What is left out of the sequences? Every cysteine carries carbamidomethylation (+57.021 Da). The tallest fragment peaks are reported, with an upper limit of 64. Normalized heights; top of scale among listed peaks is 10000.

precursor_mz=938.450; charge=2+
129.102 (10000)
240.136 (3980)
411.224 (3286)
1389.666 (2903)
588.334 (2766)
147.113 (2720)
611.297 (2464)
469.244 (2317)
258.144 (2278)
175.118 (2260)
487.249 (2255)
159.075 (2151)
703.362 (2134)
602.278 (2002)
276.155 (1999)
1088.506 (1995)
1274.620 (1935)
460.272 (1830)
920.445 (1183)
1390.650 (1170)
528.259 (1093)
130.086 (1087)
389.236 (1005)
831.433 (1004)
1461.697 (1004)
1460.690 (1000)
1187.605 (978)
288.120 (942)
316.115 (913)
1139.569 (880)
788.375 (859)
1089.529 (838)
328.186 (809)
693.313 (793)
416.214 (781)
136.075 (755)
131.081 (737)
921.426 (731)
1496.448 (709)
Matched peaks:
129.102	y1-H2O
1389.666	y13
588.334	y6
147.113	y1
469.244	b5-H2O
258.144	y2-H2O
487.249	b5
159.075	b2
703.362	y7
602.278	b6
276.155	y2
1088.506	y10
1274.620	y12
460.272	y4
130.086	y1-NH3
389.236	y3
831.433	y8
1461.697	y14 isotope
1460.690	y14
1187.605	y11
288.120	b3
788.375	b8
416.214	b4
131.081	a2
Peptide: SAEKADSVEQQDGAALEK (prob. 99%)
Mods: none
Formula: C76H126N22O33
Monoisotopic mass: 1874.8858 Da
Share of listed intensity explained: 69%
Backbone bonds with an ion: 14 of 17
Neutral mass: 1874.885 Da

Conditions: The sample was taken from Rattus norvegicus. The study asks how sympathetic neurons affect cardiomyocyte network dynamics and conduction, using neonatal rat cardiomyocyte monocultures and sympathetic stellate neuron–cardiomyocyte co-cultures. Label-free proteomics compared co-cultures with myocyte monocultures. Only the co-culture runs are in this set. Protease used: trypsin. The instrument was Q Exactive.